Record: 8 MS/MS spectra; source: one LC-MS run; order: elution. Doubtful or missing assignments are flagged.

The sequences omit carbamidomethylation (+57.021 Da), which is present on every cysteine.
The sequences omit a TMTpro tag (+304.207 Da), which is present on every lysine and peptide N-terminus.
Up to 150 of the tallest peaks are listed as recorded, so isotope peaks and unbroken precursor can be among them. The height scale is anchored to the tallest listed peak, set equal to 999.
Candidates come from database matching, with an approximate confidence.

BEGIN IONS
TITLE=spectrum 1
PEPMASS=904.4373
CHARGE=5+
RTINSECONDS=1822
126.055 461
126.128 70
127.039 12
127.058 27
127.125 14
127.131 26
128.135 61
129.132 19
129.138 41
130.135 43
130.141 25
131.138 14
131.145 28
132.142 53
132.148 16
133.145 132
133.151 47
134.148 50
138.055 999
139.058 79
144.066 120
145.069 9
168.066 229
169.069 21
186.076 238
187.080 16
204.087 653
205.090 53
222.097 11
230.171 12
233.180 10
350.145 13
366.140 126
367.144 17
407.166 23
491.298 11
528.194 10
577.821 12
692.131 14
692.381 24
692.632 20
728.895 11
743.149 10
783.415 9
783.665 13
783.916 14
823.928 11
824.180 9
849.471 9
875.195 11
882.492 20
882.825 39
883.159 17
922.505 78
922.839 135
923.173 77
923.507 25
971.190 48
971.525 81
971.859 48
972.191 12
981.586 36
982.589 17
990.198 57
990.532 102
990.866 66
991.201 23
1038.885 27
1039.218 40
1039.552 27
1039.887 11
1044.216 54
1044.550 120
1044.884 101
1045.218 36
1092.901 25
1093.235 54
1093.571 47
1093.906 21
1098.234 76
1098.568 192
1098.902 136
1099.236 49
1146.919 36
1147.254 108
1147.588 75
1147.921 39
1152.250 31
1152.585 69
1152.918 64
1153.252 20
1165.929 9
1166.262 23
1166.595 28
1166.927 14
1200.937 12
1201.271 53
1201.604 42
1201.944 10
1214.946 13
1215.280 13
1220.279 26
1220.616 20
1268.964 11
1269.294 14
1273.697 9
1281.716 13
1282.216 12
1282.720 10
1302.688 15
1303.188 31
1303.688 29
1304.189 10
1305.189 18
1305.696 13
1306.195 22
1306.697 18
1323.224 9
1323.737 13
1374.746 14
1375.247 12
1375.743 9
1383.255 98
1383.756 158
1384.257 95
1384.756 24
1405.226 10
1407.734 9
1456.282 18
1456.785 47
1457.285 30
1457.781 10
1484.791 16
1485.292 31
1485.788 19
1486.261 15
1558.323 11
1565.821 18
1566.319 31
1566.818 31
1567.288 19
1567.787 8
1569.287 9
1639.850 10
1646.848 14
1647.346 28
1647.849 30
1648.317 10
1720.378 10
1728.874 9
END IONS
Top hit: no reliable match

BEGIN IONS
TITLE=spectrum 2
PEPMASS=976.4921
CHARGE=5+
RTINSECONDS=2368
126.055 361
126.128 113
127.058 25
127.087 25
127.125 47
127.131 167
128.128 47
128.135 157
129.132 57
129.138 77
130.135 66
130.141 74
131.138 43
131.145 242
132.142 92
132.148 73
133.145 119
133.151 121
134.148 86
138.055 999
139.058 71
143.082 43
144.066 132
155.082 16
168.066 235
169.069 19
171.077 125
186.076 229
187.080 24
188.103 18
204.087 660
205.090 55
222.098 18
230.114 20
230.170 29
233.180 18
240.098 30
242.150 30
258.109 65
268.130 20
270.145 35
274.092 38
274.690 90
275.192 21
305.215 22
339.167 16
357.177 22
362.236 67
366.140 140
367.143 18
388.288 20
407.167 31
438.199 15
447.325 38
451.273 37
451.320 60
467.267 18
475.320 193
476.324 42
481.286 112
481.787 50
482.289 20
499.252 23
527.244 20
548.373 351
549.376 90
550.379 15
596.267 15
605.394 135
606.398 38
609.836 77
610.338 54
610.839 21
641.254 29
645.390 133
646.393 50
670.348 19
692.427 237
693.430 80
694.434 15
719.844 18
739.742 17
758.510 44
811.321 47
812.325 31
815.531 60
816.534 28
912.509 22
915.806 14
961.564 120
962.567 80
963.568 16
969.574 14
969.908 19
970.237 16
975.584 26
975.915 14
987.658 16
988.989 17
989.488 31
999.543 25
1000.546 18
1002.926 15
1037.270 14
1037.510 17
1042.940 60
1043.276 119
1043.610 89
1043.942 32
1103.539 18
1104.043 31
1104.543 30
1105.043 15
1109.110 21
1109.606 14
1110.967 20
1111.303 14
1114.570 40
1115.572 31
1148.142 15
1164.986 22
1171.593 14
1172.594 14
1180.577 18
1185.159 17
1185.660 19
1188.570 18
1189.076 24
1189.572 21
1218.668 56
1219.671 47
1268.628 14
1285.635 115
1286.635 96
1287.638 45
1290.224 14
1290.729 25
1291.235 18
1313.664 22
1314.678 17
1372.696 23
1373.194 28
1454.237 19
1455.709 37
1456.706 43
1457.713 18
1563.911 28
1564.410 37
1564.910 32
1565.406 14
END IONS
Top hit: KLHINHNNLTESVGPLPK with an N-glycan of about 1955 Da, composition not settled 90%
Assigned peaks: HexNAc fragment 138.055; HexNAc 204.087; y2 548.373; reporter 131.145; HexNAc-2H2O 168.066; HexNAc-H2O 186.076; reporter 127.131; reporter 128.135; HexHexNAc 366.140; HexNAc fragment 144.066; reporter 133.151; Y1+++ iso1 1043.276; reporter 133.145; reporter 126.128; reporter 132.142; y2++ 274.690; y2 iso1 549.376; Y1+++ iso2 1043.610; reporter 134.148; reporter 129.138; reporter 130.141; reporter 132.148; HexNAc fragment iso1 139.058; reporter 130.135; Y1+++ 1042.940; y1 451.320; y5 815.531; reporter 129.132; Y4+++ 1218.668; HexNAc iso1 205.090; reporter 127.125; reporter 128.128; y4 758.510; reporter 131.138; NeuAc-H2O 274.092; Y1++ iso1 1564.410; Y1++ iso2 1564.910; Y1+++ iso3 1043.942; y5 iso1 816.534; Y1++ 1563.911; int. GP-CO 127.087; HexNAc-H2O iso1 187.080; whole tag 305.215; y14++ 912.509; y2++ iso1 275.192; HexNAc-2H2O iso1 169.069; HexHexNAc iso1 367.143; b3 987.658; int. GP 155.082; y2 iso2 550.379; Y1++ iso3 1565.406

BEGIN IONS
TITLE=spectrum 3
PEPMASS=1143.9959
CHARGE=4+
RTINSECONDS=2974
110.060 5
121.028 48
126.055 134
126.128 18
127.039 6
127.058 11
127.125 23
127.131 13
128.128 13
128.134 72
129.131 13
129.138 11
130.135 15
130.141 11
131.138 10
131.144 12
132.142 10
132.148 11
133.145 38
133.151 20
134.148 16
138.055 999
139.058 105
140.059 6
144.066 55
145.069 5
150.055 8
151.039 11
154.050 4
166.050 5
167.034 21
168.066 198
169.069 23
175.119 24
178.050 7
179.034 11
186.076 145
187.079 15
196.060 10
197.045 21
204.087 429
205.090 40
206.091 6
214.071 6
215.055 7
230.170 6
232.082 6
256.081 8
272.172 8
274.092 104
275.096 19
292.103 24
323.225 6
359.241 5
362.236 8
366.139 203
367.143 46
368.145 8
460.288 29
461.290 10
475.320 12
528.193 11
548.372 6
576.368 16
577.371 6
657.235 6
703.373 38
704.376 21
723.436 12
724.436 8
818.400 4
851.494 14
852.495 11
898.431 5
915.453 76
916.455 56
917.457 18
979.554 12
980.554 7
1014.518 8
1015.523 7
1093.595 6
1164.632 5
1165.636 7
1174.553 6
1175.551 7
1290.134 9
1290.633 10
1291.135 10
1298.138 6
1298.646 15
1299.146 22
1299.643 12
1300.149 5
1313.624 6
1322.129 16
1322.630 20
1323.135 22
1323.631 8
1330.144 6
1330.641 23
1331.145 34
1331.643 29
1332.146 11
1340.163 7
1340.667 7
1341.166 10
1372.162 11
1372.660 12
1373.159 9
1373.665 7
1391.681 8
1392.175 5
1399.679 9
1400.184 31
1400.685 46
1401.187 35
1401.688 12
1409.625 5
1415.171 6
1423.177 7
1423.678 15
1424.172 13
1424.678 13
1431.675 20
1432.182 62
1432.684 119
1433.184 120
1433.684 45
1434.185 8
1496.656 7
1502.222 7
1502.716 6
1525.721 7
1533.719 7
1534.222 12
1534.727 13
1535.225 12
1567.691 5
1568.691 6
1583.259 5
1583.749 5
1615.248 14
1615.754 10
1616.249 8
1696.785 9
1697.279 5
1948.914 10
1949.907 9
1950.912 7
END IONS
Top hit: no confident match

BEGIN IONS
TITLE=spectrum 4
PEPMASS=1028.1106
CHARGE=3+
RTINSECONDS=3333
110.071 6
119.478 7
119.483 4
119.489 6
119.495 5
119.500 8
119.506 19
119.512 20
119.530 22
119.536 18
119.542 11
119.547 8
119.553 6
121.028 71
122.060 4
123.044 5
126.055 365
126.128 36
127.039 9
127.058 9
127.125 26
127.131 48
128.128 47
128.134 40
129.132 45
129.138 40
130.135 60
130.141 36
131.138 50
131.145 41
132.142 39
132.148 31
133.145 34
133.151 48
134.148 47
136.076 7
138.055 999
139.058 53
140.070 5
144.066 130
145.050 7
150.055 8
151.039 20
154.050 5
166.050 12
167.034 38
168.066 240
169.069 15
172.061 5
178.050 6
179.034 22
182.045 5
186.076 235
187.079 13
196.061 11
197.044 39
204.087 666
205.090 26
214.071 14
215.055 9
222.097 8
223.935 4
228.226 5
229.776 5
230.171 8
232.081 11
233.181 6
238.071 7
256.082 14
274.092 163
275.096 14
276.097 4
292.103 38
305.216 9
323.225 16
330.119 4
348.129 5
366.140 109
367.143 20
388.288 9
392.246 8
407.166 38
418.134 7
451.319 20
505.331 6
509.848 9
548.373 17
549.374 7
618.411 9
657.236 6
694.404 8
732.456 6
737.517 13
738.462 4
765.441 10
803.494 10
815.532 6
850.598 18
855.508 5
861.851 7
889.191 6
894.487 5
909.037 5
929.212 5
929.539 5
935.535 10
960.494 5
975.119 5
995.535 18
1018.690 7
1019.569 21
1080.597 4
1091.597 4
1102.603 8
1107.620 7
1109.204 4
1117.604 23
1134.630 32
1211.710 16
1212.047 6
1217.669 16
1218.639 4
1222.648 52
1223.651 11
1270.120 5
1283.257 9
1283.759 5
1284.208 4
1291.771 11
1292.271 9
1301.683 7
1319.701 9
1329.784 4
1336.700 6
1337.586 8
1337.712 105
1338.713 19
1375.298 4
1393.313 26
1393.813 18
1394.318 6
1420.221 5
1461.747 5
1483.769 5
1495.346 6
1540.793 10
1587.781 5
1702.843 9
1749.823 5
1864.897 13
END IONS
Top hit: SIINATDP with an N-glycan of about 1947 Da, composition not settled, taking the precursor as the M+1 isotope peak 90%
Assigned peaks: HexNAc fragment 138.055; HexNAc 204.087; HexNAc-2H2O 168.066; HexNAc-H2O 186.076; HexNAc fragment 144.066; HexHexNAc 366.140; Y1 1337.712; reporter 130.135; HexNAc fragment iso1 139.058; reporter 131.138; reporter 127.131; reporter 133.151; reporter 128.128; reporter 134.148; reporter 129.132; reporter 131.145; reporter 128.134; reporter 129.138; reporter 132.142; reporter 130.141; reporter 126.128; reporter 133.145; Y0 1134.630; reporter 132.148; HexNAc iso1 205.090; reporter 127.125; b7 1019.569; HexHexNAc iso1 367.143; Y1 iso1 1338.713; HexNAc-2H2O iso1 169.069; HexNAc-H2O iso1 187.079; Y4 1864.897; b5 803.494; whole tag 305.216

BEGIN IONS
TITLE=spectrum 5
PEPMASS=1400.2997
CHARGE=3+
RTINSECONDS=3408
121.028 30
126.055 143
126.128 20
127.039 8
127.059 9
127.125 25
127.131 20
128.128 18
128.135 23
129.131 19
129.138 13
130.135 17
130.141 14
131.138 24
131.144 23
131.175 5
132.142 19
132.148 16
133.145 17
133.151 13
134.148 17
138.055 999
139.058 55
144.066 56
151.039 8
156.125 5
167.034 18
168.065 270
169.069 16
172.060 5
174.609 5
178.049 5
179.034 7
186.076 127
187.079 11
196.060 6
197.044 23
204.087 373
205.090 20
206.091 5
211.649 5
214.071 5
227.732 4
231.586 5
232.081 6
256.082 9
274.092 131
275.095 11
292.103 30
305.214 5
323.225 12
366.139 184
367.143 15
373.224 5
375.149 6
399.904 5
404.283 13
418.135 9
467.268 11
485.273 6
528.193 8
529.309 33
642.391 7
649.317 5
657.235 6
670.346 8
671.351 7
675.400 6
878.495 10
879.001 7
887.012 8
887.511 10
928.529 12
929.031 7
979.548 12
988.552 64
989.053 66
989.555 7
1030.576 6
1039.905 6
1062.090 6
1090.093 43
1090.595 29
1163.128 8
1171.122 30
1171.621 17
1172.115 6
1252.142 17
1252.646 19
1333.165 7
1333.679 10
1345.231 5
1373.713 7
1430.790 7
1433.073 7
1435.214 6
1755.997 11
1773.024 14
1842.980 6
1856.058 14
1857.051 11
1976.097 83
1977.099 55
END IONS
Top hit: none found

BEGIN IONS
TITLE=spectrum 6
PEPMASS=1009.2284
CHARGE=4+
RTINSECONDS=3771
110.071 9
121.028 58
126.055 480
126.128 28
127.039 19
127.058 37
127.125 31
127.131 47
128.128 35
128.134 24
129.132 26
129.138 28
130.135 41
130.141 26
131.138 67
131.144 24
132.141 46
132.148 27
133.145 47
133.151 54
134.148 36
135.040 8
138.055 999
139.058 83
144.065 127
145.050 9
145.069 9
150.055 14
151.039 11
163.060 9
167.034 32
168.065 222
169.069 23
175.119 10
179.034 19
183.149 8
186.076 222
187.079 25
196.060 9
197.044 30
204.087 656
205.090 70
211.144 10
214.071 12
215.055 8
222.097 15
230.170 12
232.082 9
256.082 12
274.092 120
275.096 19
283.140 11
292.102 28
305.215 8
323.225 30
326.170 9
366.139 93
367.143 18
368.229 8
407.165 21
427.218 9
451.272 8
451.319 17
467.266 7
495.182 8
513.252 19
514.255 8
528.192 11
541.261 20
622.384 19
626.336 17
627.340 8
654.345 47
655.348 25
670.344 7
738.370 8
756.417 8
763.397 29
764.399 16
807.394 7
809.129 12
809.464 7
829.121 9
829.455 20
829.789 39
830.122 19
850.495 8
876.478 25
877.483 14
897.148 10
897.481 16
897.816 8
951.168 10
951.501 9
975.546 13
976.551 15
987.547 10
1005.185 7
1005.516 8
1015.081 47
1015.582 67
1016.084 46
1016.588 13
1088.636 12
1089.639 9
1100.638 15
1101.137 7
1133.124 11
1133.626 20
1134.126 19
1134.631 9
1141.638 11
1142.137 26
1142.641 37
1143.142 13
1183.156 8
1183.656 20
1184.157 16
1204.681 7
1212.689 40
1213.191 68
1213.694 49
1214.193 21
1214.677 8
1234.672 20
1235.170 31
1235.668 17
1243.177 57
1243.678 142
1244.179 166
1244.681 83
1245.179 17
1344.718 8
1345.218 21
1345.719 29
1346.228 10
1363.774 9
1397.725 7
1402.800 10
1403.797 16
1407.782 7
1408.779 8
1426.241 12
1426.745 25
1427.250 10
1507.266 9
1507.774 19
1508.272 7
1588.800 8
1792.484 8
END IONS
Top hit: NSFN[Glycan:HexNAc4Hex4NeuAc1]ISNLLVLHLSHNR 90%
PTMs: an N-glycan of composition HexNAc4Hex4NeuAc1 on N4
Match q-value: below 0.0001
Assigned peaks: HexNAc fragment 138.055; HexNAc 204.087; HexNAc-H2O 186.076; HexNAc-2H2O 168.065; Y1++ iso2 1244.179; Y1++ iso1 1243.678; HexNAc fragment 144.065; NeuAc-H2O 274.092; HexHexNAc 366.139; Y1++ iso3 1244.681; HexNAc fragment iso1 139.058; HexNAc iso1 205.090; reporter 131.138; Y1++ 1243.177; reporter 133.151; reporter 127.131; reporter 133.145; reporter 132.141; reporter 130.135; Y0++ iso2 1142.641; reporter 134.148; reporter 128.128; reporter 127.125; y6 763.397; reporter 129.138; NeuAc 292.102; reporter 126.128; reporter 132.148; reporter 129.132; reporter 130.141; Y0++ iso1 1142.137; y7 876.478; HexNAc-H2O iso1 187.079; reporter 128.134; reporter 131.144; HexNAc-2H2O iso1 169.069; y4 513.252; NeuAc-H2O iso1 275.096; HexHexNAc iso1 367.143; y5 626.336; y6 iso1 764.399; y8 iso1 976.551; y7 iso1 877.483; Y0++ iso3 1143.142; y8 975.546; y9 1088.636; Hex2HexNAc 528.192; Y0++ 1141.638; y9 iso1 1089.639; HexNAc fragment iso1 145.069; y4 iso1 514.255; whole tag 305.215; y5 iso1 627.340

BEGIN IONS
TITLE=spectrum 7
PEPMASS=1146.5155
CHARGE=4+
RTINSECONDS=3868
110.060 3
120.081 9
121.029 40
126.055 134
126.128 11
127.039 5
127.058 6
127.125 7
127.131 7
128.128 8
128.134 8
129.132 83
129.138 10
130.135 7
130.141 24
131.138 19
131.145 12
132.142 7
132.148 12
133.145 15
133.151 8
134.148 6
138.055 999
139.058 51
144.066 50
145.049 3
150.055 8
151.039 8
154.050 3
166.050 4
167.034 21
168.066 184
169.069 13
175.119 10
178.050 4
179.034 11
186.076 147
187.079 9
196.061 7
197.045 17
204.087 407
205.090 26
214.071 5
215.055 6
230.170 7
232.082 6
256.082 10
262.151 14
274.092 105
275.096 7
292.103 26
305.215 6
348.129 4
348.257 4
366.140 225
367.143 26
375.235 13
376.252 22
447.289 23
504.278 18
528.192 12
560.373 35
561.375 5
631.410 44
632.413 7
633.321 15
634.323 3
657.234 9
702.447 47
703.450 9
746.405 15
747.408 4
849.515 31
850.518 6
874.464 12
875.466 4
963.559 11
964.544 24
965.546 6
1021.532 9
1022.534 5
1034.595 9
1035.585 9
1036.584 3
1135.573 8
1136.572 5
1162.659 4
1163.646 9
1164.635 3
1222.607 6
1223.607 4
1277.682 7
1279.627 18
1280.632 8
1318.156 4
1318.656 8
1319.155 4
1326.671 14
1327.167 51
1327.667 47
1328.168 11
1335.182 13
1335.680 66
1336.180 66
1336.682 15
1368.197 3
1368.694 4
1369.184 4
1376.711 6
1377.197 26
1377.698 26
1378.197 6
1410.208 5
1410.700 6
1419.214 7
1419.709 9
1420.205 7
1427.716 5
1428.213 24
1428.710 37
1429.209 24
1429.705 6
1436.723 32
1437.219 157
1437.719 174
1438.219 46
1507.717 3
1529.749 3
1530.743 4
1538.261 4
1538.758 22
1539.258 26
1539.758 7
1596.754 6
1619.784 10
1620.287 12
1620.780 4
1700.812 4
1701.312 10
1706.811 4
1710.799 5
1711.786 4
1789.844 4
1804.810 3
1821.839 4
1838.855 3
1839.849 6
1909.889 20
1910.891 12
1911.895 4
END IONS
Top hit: AALAAFNAQNN[Glycan:HexNAc4Hex5NeuAc1]GSNFQLEEISR 90%
PTMs: an N-glycan of composition HexNAc4Hex5NeuAc1 on N11
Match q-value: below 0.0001
Assigned peaks: HexNAc fragment 138.055; HexNAc 204.087; HexHexNAc 366.140; HexNAc-2H2O 168.066; HexNAc-H2O 186.076; NeuAc-H2O 274.092; reporter 129.132; HexNAc fragment iso1 139.058; HexNAc fragment 144.066; b5 702.447; b4 631.410; b3 560.373; Y1++ 1436.723; b6 849.515; HexNAc iso1 205.090; NeuAc 292.103; HexHexNAc iso1 367.143; reporter 130.141; b2 447.289; b1 376.252; reporter 131.138; y11 1279.627; y4 504.278; y6 746.405; reporter 133.145; y5 633.321; y2 262.151; Y0++ 1335.182; HexNAc-2H2O iso1 169.069; y3 375.235; reporter 132.148; reporter 131.145; y7 874.464; Hex2HexNAc 528.192; b7 963.559; reporter 126.128; reporter 129.138; HexNAc-H2O iso1 187.079; b5 iso1 703.450; reporter 128.128; y11 iso1 1280.632; reporter 128.134; reporter 133.151; reporter 130.135; NeuAc-H2O iso1 275.096; reporter 127.125; reporter 132.142; reporter 127.131; b4 iso1 632.413; whole tag 305.215; reporter 134.148; b6 iso1 850.518; b3 iso1 561.375; y6 iso1 747.408; y7 iso1 875.466; y5 iso1 634.323

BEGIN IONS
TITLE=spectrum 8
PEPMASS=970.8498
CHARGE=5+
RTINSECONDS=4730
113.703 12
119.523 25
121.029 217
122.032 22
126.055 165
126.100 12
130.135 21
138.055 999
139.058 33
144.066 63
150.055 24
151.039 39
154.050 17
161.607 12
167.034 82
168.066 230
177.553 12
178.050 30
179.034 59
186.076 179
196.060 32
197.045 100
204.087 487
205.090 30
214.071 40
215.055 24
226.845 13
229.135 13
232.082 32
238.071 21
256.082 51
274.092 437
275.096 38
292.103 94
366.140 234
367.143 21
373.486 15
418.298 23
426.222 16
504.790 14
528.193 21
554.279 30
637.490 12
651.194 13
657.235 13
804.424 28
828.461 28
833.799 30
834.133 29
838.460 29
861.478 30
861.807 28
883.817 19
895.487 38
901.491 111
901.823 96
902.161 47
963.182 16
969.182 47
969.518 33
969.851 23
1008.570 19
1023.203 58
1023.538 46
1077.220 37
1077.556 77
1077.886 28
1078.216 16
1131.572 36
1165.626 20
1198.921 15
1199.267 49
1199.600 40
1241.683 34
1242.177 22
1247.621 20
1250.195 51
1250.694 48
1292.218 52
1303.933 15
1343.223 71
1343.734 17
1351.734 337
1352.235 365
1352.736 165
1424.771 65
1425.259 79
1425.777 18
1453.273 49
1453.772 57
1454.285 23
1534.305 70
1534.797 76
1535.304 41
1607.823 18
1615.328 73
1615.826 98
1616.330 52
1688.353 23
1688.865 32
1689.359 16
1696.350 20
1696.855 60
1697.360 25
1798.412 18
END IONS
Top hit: LGSFEGLVN[Glycan:HexNAc4Hex5Fuc1NeuAc2]LTFIHLQHNR 90%
PTMs: an N-glycan of composition HexNAc4Hex5Fuc1NeuAc2 on N9
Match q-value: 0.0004
Assigned peaks: HexNAc fragment 138.055; HexNAc 204.087; NeuAc-H2O 274.092; Y1++ iso1 1352.235; Y1++ 1351.734; HexHexNAc 366.140; HexNAc-2H2O 168.066; HexNAc-H2O 186.076; Y1++ iso2 1352.736; Y1+++ 901.491; Y4++ iso1 1615.826; Y1+++ iso1 901.823; NeuAc 292.103; Y4+++ iso1 1077.556; Y3++ iso1 1534.797; Y4++ 1615.328; Y3++ 1534.305; Y1+Fuc++ 1424.771; HexNAc fragment 144.066; Y5++ iso1 1696.855; Y3+++ 1023.203; Y2++ iso1 1453.772; Y4++ iso2 1616.330; Y0++ 1250.195; Y2++ 1453.273; Y0++ iso1 1250.694; Y1+++ iso2 902.161; Y2+++ 969.182; Y3+++ iso1 1023.538; Y3++ iso2 1535.304; NeuAc-H2O iso1 275.096; b6 895.487; Y4+++ 1077.220; Y2+++ iso1 969.518; HexNAc fragment iso1 139.058; HexNAc iso1 205.090; y4 554.279; Y0+++ 833.799; b5 838.460; Y0+++ iso1 834.133; Y4+++ iso2 1077.886; y6 804.424; Y5++ iso2 1697.360; b1 418.298; Y2+++ iso2 969.851; Y2++ iso2 1454.285; Hex2HexNAc 528.193; reporter 130.135; HexHexNAc iso1 367.143; Y5++ 1696.350; y9 1165.626; b7 1008.570; y3 426.222; Y4+++ iso3 1078.216; HexHexNAcNeuAc 657.235

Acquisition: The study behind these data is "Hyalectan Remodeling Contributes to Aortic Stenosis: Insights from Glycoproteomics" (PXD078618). The sample analysed here came from Homo sapiens. Guanidine HCl extracts of valve leaflets; reduction, alkylation, trypsin/LysC digestion, C18 cleanup, TMTpro 16plex labelling, HILIC-Z glycopeptide enrichment into 16 fractions; nanoLC C18 on Orbitrap Ascend with HCD-alt-EThcD. Sample details: material: aortic valve leaflet; extract: guanidine HCl extract, glycopeptide enriched (HILIC-Z); multiplexed groups: control valve, noncalcified and calcified regions of diseased valve, pooled reference. Peptides were produced with trypsin as the protease. The measurements used Orbitrap Ascend as the mass spectrometer and HCD for fragmentation.